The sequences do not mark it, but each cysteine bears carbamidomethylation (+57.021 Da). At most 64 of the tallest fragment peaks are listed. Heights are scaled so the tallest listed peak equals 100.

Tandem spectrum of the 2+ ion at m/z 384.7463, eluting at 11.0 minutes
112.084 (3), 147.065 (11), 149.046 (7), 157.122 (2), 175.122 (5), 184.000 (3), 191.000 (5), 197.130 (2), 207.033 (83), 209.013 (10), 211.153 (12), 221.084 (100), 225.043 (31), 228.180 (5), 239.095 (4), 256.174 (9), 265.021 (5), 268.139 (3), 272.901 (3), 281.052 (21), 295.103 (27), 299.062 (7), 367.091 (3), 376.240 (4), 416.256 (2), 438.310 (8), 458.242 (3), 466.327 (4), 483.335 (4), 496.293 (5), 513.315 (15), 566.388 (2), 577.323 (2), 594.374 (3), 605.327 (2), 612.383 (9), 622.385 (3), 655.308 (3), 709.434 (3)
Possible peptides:
1) RVPGALR (0.90)
Modifications: none | Formula: C33H61N13O8 | Mass error: +1.9 ppm | Explained intensity: 13% | Bonds covered: 4 of 6 | Protein match: Nyctalopin (NYX, G1SMN7) | Protein positions: 185-191 | Organism: Oryctolagus cuniculus | Order not fixed by the main ion series: G4-L6
Fragment matches: 175.122: y1; 228.180: a2; 256.174: b2; 376.240: parent-NH3 2+; 416.256: y4; 496.293: y5-NH3; 513.315: y5; 594.374: b6; 612.383: y6

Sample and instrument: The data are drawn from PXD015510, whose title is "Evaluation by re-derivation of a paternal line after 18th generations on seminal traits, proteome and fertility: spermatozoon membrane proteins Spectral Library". The sample comes from Oryctolagus cuniculus cuniculus. Sample conditions: strain: paternal line R; material: spermatozoa. The enzyme used for digestion was trypsin. MS used: TripleTOF 5600.